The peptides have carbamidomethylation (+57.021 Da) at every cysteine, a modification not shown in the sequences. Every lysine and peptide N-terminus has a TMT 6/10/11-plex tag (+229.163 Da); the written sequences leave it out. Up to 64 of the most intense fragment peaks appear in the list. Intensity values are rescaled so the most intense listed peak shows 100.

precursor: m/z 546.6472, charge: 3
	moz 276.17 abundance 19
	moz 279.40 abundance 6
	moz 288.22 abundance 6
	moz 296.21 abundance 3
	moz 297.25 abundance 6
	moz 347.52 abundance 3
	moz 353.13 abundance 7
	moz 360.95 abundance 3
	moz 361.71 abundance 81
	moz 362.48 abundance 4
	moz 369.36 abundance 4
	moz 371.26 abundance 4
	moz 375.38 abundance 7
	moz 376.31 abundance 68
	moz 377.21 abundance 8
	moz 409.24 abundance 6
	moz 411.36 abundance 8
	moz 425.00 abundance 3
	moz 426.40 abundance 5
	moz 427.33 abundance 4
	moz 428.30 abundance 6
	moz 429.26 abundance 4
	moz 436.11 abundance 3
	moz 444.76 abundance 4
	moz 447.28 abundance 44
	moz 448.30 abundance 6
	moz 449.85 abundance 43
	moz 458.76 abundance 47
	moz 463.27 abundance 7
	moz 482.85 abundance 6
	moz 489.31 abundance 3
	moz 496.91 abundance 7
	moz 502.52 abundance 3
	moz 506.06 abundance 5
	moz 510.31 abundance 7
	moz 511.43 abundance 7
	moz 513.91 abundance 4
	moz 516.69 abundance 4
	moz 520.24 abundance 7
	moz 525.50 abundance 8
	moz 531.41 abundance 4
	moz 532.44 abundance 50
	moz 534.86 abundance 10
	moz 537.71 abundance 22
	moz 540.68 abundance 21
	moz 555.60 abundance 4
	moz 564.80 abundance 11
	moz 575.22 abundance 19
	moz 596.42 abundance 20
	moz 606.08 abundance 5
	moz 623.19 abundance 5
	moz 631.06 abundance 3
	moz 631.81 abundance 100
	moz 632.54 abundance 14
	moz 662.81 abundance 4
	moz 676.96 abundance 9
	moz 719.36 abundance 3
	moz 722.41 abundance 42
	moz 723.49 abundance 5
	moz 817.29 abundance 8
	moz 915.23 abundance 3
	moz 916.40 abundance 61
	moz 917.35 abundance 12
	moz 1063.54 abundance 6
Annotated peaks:
mz,ion
376.31,y1
447.28,y2
575.22,y3
722.41,y4
361.71,y4^2
411.36,y5^2
817.29,b6
916.40,b7
458.76,b7^2
1063.54,b8
532.44,b8^2
596.42,b9^2
631.81,b10^2
449.85,b7-18^2
540.68,precursor-18^3
377.21,y1 13C
448.30,y2 13C
723.49,y4 13C
917.35,b7 13C
Proposed sequence: SGIDNTVFQAK (0.99)
Mods: only the fixed ones
Calculated mass: 1636.9190 Da
Precursor error: +0.5 ppm
Explained intensity: 70%
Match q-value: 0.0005
From protein: Nuclear pore complex protein Nup153 (Nup153, E9Q3G8)
Precursor neutral mass: 1636.920 Da
Order not fixed by the main ion series: S1-T6

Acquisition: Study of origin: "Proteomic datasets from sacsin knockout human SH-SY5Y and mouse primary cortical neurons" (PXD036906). The sample analysed here came from Mus musculus. Digest: trypsin. The experiment used CID for fragmentation. Fragment m/z values are accurate only to about 0.5.